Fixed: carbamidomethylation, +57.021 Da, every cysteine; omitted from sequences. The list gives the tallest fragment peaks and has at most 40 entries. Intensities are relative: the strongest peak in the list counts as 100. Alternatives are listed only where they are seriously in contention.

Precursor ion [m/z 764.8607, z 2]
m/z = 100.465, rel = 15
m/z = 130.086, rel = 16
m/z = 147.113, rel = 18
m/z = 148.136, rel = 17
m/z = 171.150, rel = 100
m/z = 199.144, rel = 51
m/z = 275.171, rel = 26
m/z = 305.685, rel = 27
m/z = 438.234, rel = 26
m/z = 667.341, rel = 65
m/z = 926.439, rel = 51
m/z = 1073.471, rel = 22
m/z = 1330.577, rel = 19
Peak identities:
- 130.086: y1-NH3
- 147.113: y1
- 171.150: a2
- 199.144: b2
- 275.171: y2
- 438.234: y3
- 667.341: y5
- 926.439: y7
- 1073.471: y8
- 1330.577: y10
Candidate: VVEQM[+15.9949]CVTQYQK, 99%
Chemical formula: C64H105N17O22S2 | Mass error: +0.5 ppm | Intensity explained: 87% | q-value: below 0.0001 | Order taken from the database: E3-Q4, C6-V7, T8-Q9

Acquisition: The sample derives from Mus musculus. Biotinylated probe pulldowns from NIH3T3 cell lysates; on-bead reduction, alkylation and trypsin digestion; C18 stage-tip desalting; TMT6/TMT10 labelling or label-free; Orbitrap Eclipse with real-time search and Q Exactive HF. Sample details: strain: NIH3T3; material: cell lysate; extract: biotinylated 20(S)-hydroxycholesterol probe pulldown. The protease used was trypsin. Dissociation method: HCD.